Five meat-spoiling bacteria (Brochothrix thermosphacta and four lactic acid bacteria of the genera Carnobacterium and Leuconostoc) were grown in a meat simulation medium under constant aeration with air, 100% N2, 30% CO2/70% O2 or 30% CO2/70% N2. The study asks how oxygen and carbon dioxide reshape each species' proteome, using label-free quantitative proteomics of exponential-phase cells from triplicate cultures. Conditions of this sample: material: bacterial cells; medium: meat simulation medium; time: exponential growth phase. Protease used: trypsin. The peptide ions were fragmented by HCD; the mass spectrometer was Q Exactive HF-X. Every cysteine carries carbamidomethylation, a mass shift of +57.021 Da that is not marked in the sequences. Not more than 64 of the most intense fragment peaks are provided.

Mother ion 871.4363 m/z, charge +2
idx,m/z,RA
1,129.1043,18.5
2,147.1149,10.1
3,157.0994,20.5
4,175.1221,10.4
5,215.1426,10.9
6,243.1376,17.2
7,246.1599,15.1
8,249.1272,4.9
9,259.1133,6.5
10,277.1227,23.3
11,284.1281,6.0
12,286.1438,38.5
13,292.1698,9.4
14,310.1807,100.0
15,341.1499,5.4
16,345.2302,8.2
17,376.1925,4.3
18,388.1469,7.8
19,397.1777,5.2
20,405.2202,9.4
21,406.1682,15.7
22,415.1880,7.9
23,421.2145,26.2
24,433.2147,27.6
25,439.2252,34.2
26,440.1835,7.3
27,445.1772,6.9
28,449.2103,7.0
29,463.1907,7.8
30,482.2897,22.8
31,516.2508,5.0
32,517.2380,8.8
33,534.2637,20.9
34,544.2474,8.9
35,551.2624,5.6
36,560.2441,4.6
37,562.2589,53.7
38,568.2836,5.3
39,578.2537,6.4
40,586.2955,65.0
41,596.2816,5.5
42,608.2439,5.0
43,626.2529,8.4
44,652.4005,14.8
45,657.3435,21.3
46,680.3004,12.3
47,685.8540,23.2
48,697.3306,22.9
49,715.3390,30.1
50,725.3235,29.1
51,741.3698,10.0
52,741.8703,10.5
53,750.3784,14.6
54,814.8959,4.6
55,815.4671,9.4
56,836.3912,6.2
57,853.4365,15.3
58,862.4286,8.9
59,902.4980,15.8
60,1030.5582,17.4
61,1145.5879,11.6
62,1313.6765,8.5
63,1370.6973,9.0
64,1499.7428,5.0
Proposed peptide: IEEGPADQSYGIHVAR
Certainty: good
Mods: none | Molecular formula: C75H116N22O26 | Matched intensity: 31% | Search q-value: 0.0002 | Protein: DNA mismatch repair protein MutS (mutS, A0A1D2LYB1) | Residues whose order the peaks leave open: P5-A6, G11-I12
Identified fragments: 175.1221 y1 +R, 246.1599 y2 +A, 345.2302 y3 +V, 482.2897 y4 +H, 652.4005 y6 +GI, 815.4671 y7 +Y, 902.4980 y8 +S, 1030.5582 y9 +Q, 1145.5879 y10 +D, 1313.6765 y12 +PA, 657.3435 y12++, 1370.6973 y13 +G, 685.8540 y13++, 1499.7428 y14 +E, 750.3784 y14++, 814.8959 y15++ +E, 243.1376 b2 +IE, 741.3698 y14-H2O++, 741.8703 y14-NH3++, 215.1426 a2, 862.4286 parent-H2O++, 284.1281 internal-EGP, 341.1499 internal-GPAD, 421.2145 internal-SYGI